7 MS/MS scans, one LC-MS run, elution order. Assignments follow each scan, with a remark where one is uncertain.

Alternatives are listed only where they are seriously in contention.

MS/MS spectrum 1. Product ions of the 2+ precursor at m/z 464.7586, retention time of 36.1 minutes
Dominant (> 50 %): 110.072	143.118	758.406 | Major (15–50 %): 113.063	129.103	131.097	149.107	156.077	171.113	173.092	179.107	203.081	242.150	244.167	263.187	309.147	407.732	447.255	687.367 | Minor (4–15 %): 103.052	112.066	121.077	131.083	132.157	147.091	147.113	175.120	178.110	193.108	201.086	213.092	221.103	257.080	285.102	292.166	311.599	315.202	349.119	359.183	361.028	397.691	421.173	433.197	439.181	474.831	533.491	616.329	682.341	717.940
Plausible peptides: {"AVAAETAAPK": "99%"}
Precursor error: +0.1 ppm; Backbone bonds with an ion: 6 of 9; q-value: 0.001
Peak assignments: 147.113 [y1]; 244.167 [y2]; 315.202 [y3]; 616.329 [y6]; 687.367 [y7]; 758.406 [y8]; 171.113 [b2]; 242.150 [b3]; 129.103 [y1-H2O]; 143.118 [a2]

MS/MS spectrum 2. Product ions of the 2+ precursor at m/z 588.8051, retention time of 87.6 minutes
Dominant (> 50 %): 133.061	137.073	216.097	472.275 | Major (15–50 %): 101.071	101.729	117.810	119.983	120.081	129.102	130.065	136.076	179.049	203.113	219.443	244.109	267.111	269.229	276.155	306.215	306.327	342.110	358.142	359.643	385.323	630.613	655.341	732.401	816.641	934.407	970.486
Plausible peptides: {"TNEVM[Oxidation]IPVEK via the M+1 peak": "75%"}
Peak assignments: 276.155 [y2]; 472.275 [y4]; 732.401 [y6]; 216.097 [b2]; 129.102 [y1-H2O]

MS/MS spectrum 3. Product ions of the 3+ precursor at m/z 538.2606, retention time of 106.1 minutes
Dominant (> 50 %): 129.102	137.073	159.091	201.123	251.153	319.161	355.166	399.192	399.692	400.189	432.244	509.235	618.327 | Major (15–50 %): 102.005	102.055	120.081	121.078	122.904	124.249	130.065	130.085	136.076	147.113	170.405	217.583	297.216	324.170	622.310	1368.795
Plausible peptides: {"LHEEINEEWIGDK via the M+1 peak": "98%"}
Backbone bonds with an ion: 6 of 12; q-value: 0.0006
Peak assignments: 147.113 [y1]; 319.161 [y3]; 432.244 [y4]; 618.327 [y5]; 251.153 [b2]; 509.235 [b4]; 129.102 [y1-H2O]; 130.085 [y1-NH3]; 102.055 [imm E]; 159.091 [imm W]

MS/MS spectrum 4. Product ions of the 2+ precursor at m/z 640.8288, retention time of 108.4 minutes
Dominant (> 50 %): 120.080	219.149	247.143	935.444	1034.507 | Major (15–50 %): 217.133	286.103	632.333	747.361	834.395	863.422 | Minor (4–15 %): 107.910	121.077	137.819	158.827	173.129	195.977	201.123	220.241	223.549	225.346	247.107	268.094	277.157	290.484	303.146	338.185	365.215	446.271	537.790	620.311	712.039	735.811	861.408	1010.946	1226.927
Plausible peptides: {"FVVTSN[Deamidated]GESLAR": "99%"}
Precursor error: +1.7 ppm; Backbone bonds with an ion: 6 of 11; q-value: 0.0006
Peak assignments: 446.271 [y4]; 632.333 [y6]; 747.361 [y7]; 834.395 [y8]; 935.444 [y9]; 1034.507 [y10]; 247.143 [b2]; 219.149 [a2]; 173.129 [internal VT-CO]; 201.123 [internal VT]; 120.080 [imm F]

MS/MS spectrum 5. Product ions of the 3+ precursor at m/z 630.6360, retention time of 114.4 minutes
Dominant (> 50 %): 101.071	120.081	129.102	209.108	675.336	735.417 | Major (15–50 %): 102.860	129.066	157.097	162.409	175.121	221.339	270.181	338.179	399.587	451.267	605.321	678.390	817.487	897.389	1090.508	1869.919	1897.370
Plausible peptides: {"FDGHPEVDEQGNILYR via the M+1 peak": "90%"}
Backbone bonds with an ion: 6 of 15; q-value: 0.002
Peak assignments: 175.121 [y1]; 338.179 [y2]; 451.267 [y3]; 678.390 [y5]; 735.417 [y6]; 897.389 [b8]; 1090.508 [y9-NH3]; 101.071 [imm Q]; 120.081 [imm F]

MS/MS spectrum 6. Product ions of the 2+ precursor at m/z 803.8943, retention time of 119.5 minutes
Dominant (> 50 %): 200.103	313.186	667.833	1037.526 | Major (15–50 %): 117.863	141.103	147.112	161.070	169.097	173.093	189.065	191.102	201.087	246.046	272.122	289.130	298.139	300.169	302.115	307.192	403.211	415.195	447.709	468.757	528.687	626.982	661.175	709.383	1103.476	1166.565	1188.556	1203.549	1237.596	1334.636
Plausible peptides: {"EAAPAEGGVDSSFAGLK via the M+1 peak": "90%"}
Backbone bonds with an ion: 7 of 16; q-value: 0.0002
Peak assignments: 147.112 [y1]; 709.383 [y7]; 1037.526 [y11]; 1166.565 [y12]; 1237.596 [y13]; 1334.636 [y14]; 667.833 [y14²⁺]; 201.087 [b2]; 272.122 [b3]; 173.093 [a2]; 298.139 [internal PAE]

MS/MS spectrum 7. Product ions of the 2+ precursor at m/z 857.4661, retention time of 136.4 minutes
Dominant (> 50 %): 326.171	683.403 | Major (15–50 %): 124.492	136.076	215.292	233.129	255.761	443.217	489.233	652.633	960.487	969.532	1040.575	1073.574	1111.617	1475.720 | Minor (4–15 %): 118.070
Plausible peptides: {"YPLDLAAGTGAPPQTIK via the M+1 peak": "90%"}
Backbone bonds with an ion: 5 of 16; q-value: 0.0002
Peak assignments: 683.403 [y6]; 969.532 [y10]; 1040.575 [y11]; 1111.617 [y12]; 489.233 [b4]; 233.129 [a2]; 326.171 [internal PLD]; 136.076 [imm Y]

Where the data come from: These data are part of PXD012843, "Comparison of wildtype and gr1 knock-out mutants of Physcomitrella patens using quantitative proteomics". Material from Physcomitrium patens was analysed. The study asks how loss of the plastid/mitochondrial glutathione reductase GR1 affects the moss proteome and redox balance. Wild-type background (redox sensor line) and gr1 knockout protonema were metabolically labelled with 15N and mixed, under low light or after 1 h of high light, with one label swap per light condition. Sample conditions: material: protonema; treatment: low light; mixed genotypes: wild type background (plastid roGFP2 sensor line) and gr1 knockout. The digestion used trypsin. Precursors were fragmented using HCD; instrument: Q Exactive.